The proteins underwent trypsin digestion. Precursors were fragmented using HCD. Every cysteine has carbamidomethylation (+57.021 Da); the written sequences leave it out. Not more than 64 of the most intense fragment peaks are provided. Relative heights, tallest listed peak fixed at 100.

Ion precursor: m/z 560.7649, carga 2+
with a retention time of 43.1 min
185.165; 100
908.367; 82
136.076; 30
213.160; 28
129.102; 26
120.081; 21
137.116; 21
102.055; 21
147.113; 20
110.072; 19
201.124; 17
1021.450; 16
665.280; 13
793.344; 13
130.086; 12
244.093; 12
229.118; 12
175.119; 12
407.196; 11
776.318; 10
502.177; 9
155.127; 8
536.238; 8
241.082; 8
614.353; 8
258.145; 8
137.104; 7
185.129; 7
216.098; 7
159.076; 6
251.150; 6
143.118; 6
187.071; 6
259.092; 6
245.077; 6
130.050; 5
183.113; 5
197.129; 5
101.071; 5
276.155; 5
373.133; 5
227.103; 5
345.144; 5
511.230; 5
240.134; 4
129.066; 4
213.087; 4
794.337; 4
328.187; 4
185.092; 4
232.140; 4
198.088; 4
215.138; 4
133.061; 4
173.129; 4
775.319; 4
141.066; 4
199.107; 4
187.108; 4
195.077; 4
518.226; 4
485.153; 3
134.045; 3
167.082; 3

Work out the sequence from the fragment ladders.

The 2+ precursor at m/z 560.7649 corresponds to a neutral mass of 1119.515 Da.

Beginning at water plus a proton (19.018), read the y ions from the C-terminus:
y1 147.113: +128.095 = K
y2 276.155: +129.042 = E
y3 407.196: +131.041 = M
y4 536.238: +129.042 = E
y5 665.280: +129.042 = E
y6 793.344: +128.064 = Q
y7 908.367: +115.023 = maybe D
y8 1021.450: +113.083 = L/I
Last y ion to whole peptide (MH+): 99.07 = V

b series, N-terminal residue first, counted from a proton (1.007):
b2 213.160: +212.153 = a gap that fits L/I + V (order open)
b3 328.187: +115.027 = maybe D

Result: VL{115.027}QEEMEK, incomplete where a mass is shown. L stands for leucine or isoleucine, which have the same mass.

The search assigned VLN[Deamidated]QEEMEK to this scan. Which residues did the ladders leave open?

115.027 Da is N[Deamidated], whose residues add up to 115.027.
Whole peptide: calculated 1119.512 Da, measured 1119.515.

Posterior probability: 0.99
Ion assignments: {"Imm-Q": 101.07, "Imm-E": 102.06, "y1-H2O": 129.10, "y1-NH3": 130.09, "y1": 147.11, "a2": 185.17, "internal-LN[Deamidated]-CO": 201.12, "b2": 213.16, "internal-N[Deamidated]Q-CO": 216.10, "internal-LN[Deamidated]": 229.12, "internal-EE-H2O": 241.08, "internal-N[Deamidated]Q": 244.09, "y2-H2O": 258.15, "internal-EE": 259.09, "y2": 276.16, "b3": 328.19, "internal-N[Deamidated]QE": 373.13, "y3": 407.20, "internal-N[Deamidated]QEE": 502.18, "y8^2": 511.23, "y4-H2O": 518.23, "y4": 536.24, "y5": 665.28, "y6-NH3": 776.32, "y6": 793.34, "y7": 908.37, "y8": 1021.45}